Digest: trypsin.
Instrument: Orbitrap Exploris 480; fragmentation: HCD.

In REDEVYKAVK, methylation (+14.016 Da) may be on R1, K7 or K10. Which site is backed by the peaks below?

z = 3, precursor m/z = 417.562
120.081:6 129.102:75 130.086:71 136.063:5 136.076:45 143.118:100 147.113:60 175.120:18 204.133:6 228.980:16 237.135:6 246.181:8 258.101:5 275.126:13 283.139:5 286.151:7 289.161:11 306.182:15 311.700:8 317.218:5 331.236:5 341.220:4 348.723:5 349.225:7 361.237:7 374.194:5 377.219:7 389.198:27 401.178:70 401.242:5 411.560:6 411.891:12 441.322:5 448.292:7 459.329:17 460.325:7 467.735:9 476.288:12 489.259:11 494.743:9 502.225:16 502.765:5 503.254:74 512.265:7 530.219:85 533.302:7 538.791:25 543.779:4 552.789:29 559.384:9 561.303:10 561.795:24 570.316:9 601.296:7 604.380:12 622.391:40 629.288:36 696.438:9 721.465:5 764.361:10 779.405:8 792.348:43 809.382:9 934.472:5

What is seen for y1 at 147.113, b8++ at 503.254 and b9++ at 552.789 fits K7 and does not fit K10. The ion evidence from b3 at 401.178, b4 at 530.219 and b6 at 792.348 matches a modified K7 and not a modification on R1. The modification is located at K7, i.e. REDEVYK[Methyl]AVK.

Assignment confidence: 0.90
Interpreted peaks:
m/z 129.102: y1-H2O
m/z 130.086: y1-NH3
m/z 136.076: immonium Y
m/z 147.113: y1
m/z 246.181: y2
m/z 286.151: b2
m/z 306.182: int(YK[Methyl])
m/z 311.700: y5++
m/z 317.218: y3
m/z 361.237: y6++
m/z 377.219: int(YK[Methyl]A)
m/z 401.178: b3
m/z 411.560: prec-H2O+++
m/z 411.891: prec-NH3+++
m/z 441.322: y4-H2O
m/z 459.329: y4
m/z 467.735: b7++
m/z 476.288: int(VYK[Methyl]A)
m/z 494.743: b8-NH3++
m/z 502.225: a4
m/z 503.254: b8++
m/z 530.219: b4
m/z 538.791: y9-H2O++
m/z 543.779: b9-H2O++
m/z 552.789: b9++
m/z 601.296: a5
m/z 622.391: y5
m/z 629.288: b5
m/z 721.465: y6
m/z 764.361: a6
m/z 792.348: b6
m/z 934.472: b7